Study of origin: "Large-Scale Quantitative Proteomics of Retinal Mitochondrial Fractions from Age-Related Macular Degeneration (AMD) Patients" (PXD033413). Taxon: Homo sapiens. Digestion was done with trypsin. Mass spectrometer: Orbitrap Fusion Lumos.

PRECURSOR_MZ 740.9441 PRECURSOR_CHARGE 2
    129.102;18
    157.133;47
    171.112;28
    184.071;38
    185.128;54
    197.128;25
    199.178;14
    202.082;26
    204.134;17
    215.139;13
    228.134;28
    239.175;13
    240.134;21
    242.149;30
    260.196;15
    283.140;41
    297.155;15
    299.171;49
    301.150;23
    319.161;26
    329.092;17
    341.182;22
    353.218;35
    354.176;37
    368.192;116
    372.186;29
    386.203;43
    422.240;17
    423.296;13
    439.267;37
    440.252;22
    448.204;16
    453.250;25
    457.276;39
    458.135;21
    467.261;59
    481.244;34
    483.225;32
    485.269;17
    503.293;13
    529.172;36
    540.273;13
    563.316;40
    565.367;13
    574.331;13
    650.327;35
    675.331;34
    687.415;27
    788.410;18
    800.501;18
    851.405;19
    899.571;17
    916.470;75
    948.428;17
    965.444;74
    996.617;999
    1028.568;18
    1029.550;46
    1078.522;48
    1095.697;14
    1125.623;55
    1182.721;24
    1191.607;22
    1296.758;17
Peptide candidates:
#1 ALNSVPVIIAAVGTR	0.99
Modified residues: none; Molecular formula: C66H117N19O19; Calculated monoisotopic mass: 1479.8773 Da; Cleavages seen: 9 of 14; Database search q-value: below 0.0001; Organism: Homo sapiens; Precursor neutral mass: 1479.874 Da; Order not fixed by the main ion series: A1-L2, A11-R15
Peak annotations: a2 = 157.133, internal AV = 171.112, internal NS-H2O = 184.071, b2 = 185.128, internal VP = 197.128, internal NS = 202.082, internal LN = 228.134, internal AAV = 242.149, internal NSV-H2O = 283.140, b3 = 299.171, internal NSV = 301.150, b4-H2O = 368.192, b4 = 386.203, internal PVII = 423.296, a5 = 457.276, b5-H2O = 467.261, b5 = 485.269, y5 = 503.293, internal PVIIAA = 565.367, y6 = 574.331, y7 = 687.415, y8 = 800.501, y9 = 899.571, y10 = 996.617, y11 = 1095.697, y12 = 1182.721, y13 = 1296.758
Apparently also in the isolation window: GHLDNISNNLLIGAINIENGK (3+), giving y2 = 204.134, b6 = 650.327, b8 = 851.405, b9 = 965.444, y10 = 1028.568, b10 = 1078.522, b11 = 1191.607